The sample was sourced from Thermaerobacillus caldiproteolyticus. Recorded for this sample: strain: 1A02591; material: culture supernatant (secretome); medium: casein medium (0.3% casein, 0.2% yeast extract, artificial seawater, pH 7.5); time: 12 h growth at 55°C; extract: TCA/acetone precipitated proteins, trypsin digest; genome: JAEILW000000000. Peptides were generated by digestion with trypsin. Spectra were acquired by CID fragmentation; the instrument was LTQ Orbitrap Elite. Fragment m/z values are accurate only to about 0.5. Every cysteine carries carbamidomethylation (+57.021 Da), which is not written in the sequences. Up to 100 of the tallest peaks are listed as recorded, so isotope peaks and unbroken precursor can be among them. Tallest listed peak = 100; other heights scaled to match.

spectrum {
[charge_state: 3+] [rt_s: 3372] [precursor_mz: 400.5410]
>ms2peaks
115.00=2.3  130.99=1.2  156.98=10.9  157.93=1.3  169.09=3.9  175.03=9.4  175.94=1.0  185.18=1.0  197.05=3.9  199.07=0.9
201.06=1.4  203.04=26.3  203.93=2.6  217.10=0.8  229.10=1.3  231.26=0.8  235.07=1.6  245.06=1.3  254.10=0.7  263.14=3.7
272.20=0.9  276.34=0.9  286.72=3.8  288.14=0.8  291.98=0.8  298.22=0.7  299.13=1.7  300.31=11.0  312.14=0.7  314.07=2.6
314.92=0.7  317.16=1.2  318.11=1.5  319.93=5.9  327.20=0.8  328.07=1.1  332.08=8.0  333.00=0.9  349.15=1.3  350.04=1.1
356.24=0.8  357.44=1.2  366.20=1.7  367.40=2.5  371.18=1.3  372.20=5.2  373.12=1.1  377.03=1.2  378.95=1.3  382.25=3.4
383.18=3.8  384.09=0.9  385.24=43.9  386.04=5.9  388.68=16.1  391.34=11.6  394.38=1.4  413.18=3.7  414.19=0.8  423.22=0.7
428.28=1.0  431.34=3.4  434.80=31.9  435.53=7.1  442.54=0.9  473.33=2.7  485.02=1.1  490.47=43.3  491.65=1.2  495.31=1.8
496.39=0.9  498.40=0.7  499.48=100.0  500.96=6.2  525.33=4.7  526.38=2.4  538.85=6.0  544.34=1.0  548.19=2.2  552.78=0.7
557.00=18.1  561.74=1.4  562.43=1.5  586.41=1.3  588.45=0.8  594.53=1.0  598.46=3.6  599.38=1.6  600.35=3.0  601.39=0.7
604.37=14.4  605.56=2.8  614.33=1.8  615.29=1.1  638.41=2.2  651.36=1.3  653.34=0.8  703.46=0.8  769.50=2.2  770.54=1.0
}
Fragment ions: y5 at 525.33, y5++ at 263.14, y6 +I at 638.41, y6++ at 319.93, y7 +M at 769.50, y7++ at 385.24, y8++ +V at 434.80, y9++ +E at 499.48, y10++ +D at 557.00, b2 +SD at 203.04, b3 +E at 332.08, b4 +V at 431.34, y3-NH3 at 300.31, b3-H2O at 314.07, b4-H2O at 413.18, a2 at 175.03, b4-H2O iso1 at 414.19, y7 iso1 at 770.54
ID: SDEVMIHALGK
Chance of being right: 0.99
Alternatives: none
Calculated monoisotopic mass: 1198.6016 Da
Precursor mass error: -0.4 ppm
Intensity explained: 54%
Backbone bonds with an ion: 6 of 10
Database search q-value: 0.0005
From protein: Glutamine synthetase (HNR31_003263, A0A7W0C079)
Position in protein: 401-411
Observed mass: 1198.601 Da